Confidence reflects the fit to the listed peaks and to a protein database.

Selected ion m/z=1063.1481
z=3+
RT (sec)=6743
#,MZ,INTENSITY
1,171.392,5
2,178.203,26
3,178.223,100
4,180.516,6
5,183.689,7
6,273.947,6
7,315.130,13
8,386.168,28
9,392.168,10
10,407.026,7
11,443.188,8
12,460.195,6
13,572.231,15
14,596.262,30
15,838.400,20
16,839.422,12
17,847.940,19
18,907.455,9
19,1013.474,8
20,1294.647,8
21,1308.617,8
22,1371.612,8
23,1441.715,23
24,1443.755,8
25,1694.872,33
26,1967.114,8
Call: [Acetyl]-TGNAGEWC[Carbamidomethyl]LMESDPGVFTELIK[GG]GFGC[Carbamidomethyl]R, 0.90
Modified residues: acetylation on the N-terminus, carbamidomethylation on C8, a diglycine remnant of ubiquitin on K22 and carbamidomethylation on C26 | Backbone bonds with an ion: 10 of 26 | Organism: Homo sapiens | Residues whose order the peaks leave open: T1-N3, W7-D13, P14-V16, T18-I21, G23-F24, G25-R27
Peak assignments: 392.168 y3 +GC[Carbamidomethyl]R; 596.262 y5 +GF; 838.400 y6 +K[GG]; 1294.647 y10; 1441.715 y11 +F; 1694.872 y14 +PGV; 847.940 y14^2+; 1308.617 y21^2+; 315.130 b3 +[Acetyl]-TGN; 386.168 b4 +A; 443.188 b5 +G; 572.231 b6 +E; 839.422 y14-NH3^2+

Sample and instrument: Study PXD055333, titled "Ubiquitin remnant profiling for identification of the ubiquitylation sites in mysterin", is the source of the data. In terms of species, the sample is from Homo sapiens. The sample: strain: HEK293T; material: cells; genotype: mysterin RING finger mutant (H4014N) overexpression; extract: K-ε-GG ubiquitin remnant peptide enrichment. Digestion enzyme: trypsin. Instrument: Orbitrap Fusion Lumos; fragmentation: HCD.